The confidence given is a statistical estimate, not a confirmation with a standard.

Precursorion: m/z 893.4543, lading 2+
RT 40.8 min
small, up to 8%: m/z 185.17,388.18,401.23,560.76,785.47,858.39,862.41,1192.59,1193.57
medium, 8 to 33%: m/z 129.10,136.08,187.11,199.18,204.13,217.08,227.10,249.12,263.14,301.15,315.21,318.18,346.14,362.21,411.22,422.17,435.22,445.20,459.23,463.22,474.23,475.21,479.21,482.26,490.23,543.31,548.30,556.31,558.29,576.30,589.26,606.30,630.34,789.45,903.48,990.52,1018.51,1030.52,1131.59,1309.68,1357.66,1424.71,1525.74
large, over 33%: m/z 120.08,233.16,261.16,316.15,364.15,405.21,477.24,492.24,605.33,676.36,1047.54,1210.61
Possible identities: {"IFTDVYGSNIALSSNGK": "99%"}
Molecular formula: C79H124N20O27
Error: -0.2 ppm
Observed mass: 1784.894 Da
Residues whose order the peaks leave open: I1-F2, G16-K17
Assignments:
120.08 → imm F
129.10 → y1-H2O
136.08 → imm Y
187.11 → y2-NH3
204.13 → y2
217.08 → TD internal
233.16 → a2
249.12 → FT internal
261.16 → b2
263.14 → VY internal
301.15 → y3-NH3
316.15 → TDV internal
318.18 → y3
346.14 → FTD-H2O internal
362.21 → b3
364.15 → FTD internal
388.18 → y4-NH3
405.21 → y4
422.17 → YGSN internal
459.23 → b4-H2O
463.22 → FTDV internal
474.23 → y5-H2O
475.21 → y5-NH3
477.24 → b4
479.21 → TDVY internal
492.24 → y5
558.29 → b5-H2O
576.30 → b5
605.33 → y6
676.36 → y7
789.45 → y8
903.48 → y9
990.52 → y10
1030.52 → y11-NH3
1047.54 → y11
1192.59 → y12-H2O
1193.57 → y12-NH3
1210.61 → y12
1309.68 → y13
1424.71 → y14
1525.74 → y15
Probable co-eluting peptide: LLSDPELSATESPLADK, 2+, precursor 893.46. Ions: y5 543.31, y6 630.34, y10 1018.51, y11 1131.59

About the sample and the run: Recorded for this sample: run type: standard. MS2 fragmentation method: HCD. The peptides are synthetic standards.